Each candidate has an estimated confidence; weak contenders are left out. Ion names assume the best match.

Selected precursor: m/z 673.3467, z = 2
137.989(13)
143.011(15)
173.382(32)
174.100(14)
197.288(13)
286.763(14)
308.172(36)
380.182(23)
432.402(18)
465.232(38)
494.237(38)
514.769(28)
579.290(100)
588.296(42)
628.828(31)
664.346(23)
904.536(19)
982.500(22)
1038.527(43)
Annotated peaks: b3 (308.172); b10^2+ (465.232); b11^2+ (514.769); b12^2+ (579.290); y12^2+ (588.296); b13^2+ (628.828); b7 (664.346); y11 (1038.527)
Best match: VAHGIADAHGVEVA
Est. probability: 99%
Other candidates: none close
PTMs: none
Calculated monoisotopic mass: 1344.6786 Da
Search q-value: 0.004
Protein: Putative hydrolase YxeP (yxeP, A0A0D8FXT0)
Residues: 281-294
Species: Ferrimicrobium acidiphilum
Order taken from the database: V1-A2, G4-D7, A8-G10

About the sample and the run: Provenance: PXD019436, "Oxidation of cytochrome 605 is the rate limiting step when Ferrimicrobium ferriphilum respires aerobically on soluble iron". The sample originates from Ferrimicrobium acidiphilum DSM 19497. Experimental condition: strain: DSM 19497; material: cells. Digestion: trypsin. The measurements used Orbitrap Fusion as the mass spectrometer and HCD for fragmentation.